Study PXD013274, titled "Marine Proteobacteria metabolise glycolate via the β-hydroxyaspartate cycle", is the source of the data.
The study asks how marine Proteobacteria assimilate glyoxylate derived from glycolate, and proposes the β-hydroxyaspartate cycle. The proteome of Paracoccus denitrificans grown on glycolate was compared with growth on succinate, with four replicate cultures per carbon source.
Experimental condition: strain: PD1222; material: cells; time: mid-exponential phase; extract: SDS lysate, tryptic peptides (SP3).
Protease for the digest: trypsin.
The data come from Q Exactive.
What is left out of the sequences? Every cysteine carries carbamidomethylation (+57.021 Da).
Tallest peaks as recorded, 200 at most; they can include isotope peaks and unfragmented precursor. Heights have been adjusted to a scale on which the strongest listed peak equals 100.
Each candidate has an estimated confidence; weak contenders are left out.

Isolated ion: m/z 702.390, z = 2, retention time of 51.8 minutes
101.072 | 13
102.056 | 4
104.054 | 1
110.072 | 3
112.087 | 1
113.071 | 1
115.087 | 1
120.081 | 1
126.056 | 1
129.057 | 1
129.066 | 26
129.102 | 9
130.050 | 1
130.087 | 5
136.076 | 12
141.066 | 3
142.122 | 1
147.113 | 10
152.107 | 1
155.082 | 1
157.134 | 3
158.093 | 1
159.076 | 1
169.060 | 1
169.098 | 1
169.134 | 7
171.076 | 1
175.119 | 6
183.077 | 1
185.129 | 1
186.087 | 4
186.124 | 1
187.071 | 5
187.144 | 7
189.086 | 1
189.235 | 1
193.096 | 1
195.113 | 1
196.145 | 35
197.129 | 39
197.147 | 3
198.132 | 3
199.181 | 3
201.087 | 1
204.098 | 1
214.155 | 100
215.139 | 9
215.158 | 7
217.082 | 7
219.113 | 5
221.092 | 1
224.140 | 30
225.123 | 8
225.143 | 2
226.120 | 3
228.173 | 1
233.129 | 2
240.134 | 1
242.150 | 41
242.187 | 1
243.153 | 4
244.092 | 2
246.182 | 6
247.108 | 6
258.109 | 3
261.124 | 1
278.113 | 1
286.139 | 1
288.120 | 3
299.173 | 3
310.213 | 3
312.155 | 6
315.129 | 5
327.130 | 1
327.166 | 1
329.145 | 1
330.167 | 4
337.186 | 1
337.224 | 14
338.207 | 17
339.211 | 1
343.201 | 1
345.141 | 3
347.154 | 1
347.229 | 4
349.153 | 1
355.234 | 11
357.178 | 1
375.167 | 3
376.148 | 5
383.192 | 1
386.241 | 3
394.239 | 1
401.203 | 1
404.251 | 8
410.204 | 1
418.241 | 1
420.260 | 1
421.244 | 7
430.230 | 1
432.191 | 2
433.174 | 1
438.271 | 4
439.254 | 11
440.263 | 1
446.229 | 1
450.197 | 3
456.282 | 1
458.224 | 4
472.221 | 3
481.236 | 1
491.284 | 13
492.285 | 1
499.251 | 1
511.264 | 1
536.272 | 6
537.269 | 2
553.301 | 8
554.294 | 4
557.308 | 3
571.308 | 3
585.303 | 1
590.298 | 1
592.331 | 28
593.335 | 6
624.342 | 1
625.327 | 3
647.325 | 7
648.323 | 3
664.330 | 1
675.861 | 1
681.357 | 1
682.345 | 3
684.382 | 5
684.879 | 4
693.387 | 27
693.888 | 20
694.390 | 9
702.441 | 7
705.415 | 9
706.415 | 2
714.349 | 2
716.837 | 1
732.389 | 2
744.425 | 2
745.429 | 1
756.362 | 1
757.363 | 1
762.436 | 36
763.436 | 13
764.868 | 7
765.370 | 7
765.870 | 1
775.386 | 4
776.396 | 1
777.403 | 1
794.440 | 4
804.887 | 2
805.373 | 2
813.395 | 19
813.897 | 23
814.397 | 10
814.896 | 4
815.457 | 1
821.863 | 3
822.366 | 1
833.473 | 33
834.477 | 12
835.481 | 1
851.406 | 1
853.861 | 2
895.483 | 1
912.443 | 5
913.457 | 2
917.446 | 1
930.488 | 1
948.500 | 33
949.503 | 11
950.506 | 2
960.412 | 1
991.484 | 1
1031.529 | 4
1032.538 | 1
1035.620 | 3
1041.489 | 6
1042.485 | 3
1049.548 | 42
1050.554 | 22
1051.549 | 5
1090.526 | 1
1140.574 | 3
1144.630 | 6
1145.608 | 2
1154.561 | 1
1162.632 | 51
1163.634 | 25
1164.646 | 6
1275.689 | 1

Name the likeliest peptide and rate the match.
QILTDAGITSGTVK (confidence 0.99)

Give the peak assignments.
214.155 a2
1162.632 y12
1049.548 y11
242.150 b2
197.129 int(LT-H2O)
762.436 y8
948.500 y10
833.473 y9
224.140 b2-H2O
592.331 y6
693.387 p-H2O²⁺
1163.634 y12+i
1050.554 y11+i
693.888 p-H2O²⁺+i
338.207 b3-NH3
337.224 b3-H2O
101.072 a1
491.284 y5
763.436 y8+i
834.477 y9+i
355.234 b3
949.503 y10+i
439.254 b4-NH3
147.113 y1
129.102 y1-H2O
705.415 y7
215.139 int(LT)
694.390 p-H2O²⁺+2i
553.301 b5-H2O
404.251 y4
225.123 b2-NH3
215.158 a2+i
187.144 int(LT-CO)
217.082 int(TD)
312.155 int(LTD-H2O)
246.182 y2
593.335 y6+i
1144.630 y12-H2O
1164.646 y12+2i
130.087 y1-NH3
187.071 int(DA)
1051.549 y11+2i
347.229 y3
330.167 int(LTD)
1031.529 y11-H2O
243.153 b2+i
794.440 b8-H2O
438.271 b4-H2O
288.120 int(TDA)
141.066 int(GT-H2O)
198.132 int(LT-H2O)+i
345.141 int(TDAG)
682.345 b7-NH3
571.308 b5
386.241 y4-H2O
706.415 y7+i
225.143 b2-H2O+i
244.092 int(DAG)
1145.608 y12-NH3
744.425 y8-H2O
950.506 y10+2i
681.357 b7-H2O
171.076 int(TS-H2O)
456.282 b4
339.211 b3-NH3+i
357.178 int(DAGI)
492.285 y5+i
930.488 y10-H2O
624.342 b6-H2O
401.203 int(LTDA)
895.483 b9-H2O
815.457 y9-H2O
228.173 y2-H2O
1032.538 y11-H2O+i
745.429 y8-H2O+i
159.076 int(GT)
835.481 y9+2i
343.201 int(AGIT)
189.086 int(TS)
347.154 int(TSGT)
Looks chimeric with: GAEGYPPYNIEHQGPNGFR (3+), giving b2 129.066, y1 175.119, b3 258.109, b4 315.129, y6 647.325, y7 775.386, y8 912.443, y9 1041.489